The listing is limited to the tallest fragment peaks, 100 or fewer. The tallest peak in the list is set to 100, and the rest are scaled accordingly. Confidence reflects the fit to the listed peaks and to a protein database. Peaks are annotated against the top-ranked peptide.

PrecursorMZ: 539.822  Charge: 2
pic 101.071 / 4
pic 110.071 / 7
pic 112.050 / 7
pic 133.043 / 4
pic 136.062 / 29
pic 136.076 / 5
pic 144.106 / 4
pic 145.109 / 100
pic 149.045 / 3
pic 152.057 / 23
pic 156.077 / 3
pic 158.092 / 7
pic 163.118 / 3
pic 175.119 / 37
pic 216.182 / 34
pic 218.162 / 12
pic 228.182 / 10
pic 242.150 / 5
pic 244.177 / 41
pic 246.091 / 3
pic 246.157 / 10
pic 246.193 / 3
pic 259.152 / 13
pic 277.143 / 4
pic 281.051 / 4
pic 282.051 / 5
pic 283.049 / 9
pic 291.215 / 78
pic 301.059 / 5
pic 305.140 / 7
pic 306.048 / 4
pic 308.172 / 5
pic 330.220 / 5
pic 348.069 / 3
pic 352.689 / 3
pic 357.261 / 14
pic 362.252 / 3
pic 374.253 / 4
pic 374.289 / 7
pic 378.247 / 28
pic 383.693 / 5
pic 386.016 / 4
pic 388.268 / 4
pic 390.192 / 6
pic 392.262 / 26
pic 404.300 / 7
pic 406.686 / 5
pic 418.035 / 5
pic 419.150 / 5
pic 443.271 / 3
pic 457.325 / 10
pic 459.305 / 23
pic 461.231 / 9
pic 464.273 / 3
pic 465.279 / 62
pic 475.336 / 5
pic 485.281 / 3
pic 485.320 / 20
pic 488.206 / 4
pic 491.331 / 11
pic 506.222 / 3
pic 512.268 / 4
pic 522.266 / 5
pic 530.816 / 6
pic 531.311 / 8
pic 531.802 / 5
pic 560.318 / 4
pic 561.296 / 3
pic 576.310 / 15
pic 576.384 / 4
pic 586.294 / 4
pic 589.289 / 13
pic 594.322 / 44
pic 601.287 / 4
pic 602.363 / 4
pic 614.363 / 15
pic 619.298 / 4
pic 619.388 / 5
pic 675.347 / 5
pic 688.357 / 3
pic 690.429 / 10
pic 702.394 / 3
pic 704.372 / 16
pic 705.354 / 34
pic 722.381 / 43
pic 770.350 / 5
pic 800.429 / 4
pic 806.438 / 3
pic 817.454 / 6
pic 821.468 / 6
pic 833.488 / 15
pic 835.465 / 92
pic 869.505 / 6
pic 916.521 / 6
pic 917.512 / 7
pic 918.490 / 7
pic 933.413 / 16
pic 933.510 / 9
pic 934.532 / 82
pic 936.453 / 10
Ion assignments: 101.071 -> imm(Q) | 145.109 -> intact tag | 216.182 -> a(1) | 242.150 -> internal-LQ | 244.177 -> b(1) | 291.215 -> y(1) | 352.689 -> y(5)-H2O++ | 357.261 -> b(2) | 378.247 -> y(2) | 457.325 -> a(3) | 465.279 -> y(3) | 485.320 -> b(3) | 530.816 -> precursor-H2O++ | 531.311 -> precursor-NH3++ | 576.310 -> y(4)-H2O | 594.322 -> y(4) | 614.363 -> b(4) | 704.372 -> y(5)-H2O | 705.354 -> y(5)-NH3 | 722.381 -> y(5) | 817.454 -> y(6)-H2O | 835.465 -> y(6)
Peptide matches: {"[iTRAQ4plex]-VLQESSK[iTRAQ4plex]": 0.99}
Modified residues: an iTRAQ 4-plex tag on the N-terminus and an iTRAQ 4-plex tag on K7; Chemical formula: C41[13C]6H83N11[15N]2O15; Observed mass: 1077.629 Da

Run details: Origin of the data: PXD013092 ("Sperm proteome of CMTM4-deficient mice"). Sample source (organism): Mus musculus. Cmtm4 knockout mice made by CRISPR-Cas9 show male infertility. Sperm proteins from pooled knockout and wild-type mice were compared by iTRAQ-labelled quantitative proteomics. Conditions of this sample: material: sperm; itraq mix: Cmtm4 knockout and wild type. Digest: trypsin. Measurements were performed with Q Exactive as the instrument.